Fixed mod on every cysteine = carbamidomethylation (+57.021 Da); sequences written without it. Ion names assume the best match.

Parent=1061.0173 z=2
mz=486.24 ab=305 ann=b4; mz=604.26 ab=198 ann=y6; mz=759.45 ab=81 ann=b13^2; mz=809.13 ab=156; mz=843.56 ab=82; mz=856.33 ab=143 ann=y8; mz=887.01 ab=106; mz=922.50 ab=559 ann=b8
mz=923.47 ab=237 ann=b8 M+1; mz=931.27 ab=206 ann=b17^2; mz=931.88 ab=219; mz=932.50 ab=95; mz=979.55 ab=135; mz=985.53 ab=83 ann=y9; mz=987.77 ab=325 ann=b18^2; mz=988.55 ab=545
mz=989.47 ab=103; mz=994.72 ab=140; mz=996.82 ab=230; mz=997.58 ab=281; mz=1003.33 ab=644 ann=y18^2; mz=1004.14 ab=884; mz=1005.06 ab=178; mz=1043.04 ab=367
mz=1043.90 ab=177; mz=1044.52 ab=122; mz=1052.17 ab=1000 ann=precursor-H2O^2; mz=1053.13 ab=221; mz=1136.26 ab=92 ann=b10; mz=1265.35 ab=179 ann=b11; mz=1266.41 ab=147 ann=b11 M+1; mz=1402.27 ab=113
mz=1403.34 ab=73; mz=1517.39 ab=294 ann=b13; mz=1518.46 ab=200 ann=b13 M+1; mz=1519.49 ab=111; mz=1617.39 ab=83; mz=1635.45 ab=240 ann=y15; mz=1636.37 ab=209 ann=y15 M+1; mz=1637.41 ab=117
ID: DRVDMGTFTLEHDVSSALK (confident)
Elemental formula: C90H145N25O32S | Calculated mass: 2120.0208 Da | Error: -0.4 ppm | Explained intensity: 53% | Bond coverage: 8 of 18 | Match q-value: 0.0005 | Precursor neutral mass: 2120.020 Da | Order not fixed by the main ion series: R2-D4, M5-F8, T9-L10, H12-D13, V14-A17

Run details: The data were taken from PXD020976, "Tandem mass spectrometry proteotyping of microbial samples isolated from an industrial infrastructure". Protease: trypsin. Measured on LTQ Orbitrap. Fragment masses are of low resolution, good to about 0.5 m/z.